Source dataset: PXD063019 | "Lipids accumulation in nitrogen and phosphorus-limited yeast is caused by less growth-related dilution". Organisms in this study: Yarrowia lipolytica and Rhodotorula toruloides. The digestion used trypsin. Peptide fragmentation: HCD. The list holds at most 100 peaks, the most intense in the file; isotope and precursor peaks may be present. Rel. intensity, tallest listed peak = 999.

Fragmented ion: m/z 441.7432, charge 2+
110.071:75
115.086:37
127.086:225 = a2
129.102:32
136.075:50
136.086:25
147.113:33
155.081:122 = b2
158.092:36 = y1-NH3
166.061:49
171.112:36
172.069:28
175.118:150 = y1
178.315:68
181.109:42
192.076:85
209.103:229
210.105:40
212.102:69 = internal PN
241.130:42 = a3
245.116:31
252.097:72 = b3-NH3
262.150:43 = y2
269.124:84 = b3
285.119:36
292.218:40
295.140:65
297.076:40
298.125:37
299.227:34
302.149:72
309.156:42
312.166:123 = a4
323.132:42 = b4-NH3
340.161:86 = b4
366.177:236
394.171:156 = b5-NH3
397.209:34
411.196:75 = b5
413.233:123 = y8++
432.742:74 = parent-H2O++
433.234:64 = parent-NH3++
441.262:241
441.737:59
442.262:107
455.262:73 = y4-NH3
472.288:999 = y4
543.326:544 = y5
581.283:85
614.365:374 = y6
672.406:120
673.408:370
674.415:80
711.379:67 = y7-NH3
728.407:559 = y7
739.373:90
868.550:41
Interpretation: GPNAAPLSR [confident, 99%]
Calculated monoisotopic mass: 881.4719 Da; Explained intensity: 61%; Precursor neutral mass: 881.472 Da